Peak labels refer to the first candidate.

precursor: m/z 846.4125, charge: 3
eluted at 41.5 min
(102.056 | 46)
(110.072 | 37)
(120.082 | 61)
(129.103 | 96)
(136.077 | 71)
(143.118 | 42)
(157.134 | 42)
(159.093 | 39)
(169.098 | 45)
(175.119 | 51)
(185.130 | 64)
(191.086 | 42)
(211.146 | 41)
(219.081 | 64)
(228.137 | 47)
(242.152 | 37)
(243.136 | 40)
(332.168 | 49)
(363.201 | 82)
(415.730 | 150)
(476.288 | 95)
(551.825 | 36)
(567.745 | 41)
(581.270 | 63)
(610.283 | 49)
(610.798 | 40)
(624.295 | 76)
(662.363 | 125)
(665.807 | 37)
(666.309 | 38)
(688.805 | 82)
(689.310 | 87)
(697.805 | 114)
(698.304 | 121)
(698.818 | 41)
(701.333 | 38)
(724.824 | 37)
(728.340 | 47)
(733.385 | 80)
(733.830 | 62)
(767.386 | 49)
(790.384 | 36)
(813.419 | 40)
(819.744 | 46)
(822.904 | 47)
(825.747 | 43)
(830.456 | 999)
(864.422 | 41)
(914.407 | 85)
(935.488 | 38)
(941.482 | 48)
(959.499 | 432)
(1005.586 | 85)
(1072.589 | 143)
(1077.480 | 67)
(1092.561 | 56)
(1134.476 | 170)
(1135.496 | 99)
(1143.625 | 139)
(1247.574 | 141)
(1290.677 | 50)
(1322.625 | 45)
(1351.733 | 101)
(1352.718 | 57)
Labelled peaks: 175.119 is y1, 363.201 is y3, 476.288 is y4, 662.363 is y5, 733.385 is y6, 830.456 is y7, 415.730 is y7²⁺, 959.499 is y8, 1072.589 is y9, 1143.625 is y10, 1290.677 is y11, 581.270 is b6, 728.340 is b7, 914.407 is b9, 1077.480 is b10, 1134.476 is b11, 567.745 is b11²⁺, 1247.574 is b12, 624.295 is b12²⁺, 697.805 is b13²⁺, 813.419 is y7-NH3, 941.482 is y8-H2O, 688.805 is b13-H2O²⁺, 157.134 is AL-CO internal, 169.098 is PA internal, 185.130 is AL internal, 191.086 is M[Oxidation]A-CO internal, 219.081 is M[Oxidation]A internal, 243.136 is LE internal, 332.168 is LM[Oxidation]A internal, 102.056 is imm E, 110.072 is imm H, 120.082 is imm F, 136.077 is imm Y, 159.093 is imm W, 689.310 is b13-H2O²⁺ 13C, 698.304 is b13²⁺ 13C
Best match: GGTEVHFGEYGLM[Oxidation]ALEPAWITSR
Assignment confidence: 0.99
PTMs: oxidation on M13; Molecular formula: C114H169N29O35S; Calculated mass: 2536.2057 Da; Cleavages seen: 15 of 22; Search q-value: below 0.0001; Neutral mass: 2536.216 Da; Order not shown by the fragments: G1-H6, G8-E9, T21-S22

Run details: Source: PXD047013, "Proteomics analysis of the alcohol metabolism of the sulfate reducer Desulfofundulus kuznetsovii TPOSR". The specimen is from Desulfofundulus sp. TPOSR. Sample conditions: strain: TPOSR (DSM 110707); genome: GCF_011393055.1; material: cells; treatment: lactate (20 mM) as electron donor; time: mid-exponential phase. Enzyme: trypsin. The instrument in this experiment was Orbitrap Exploris 480; ions were fragmented by HCD.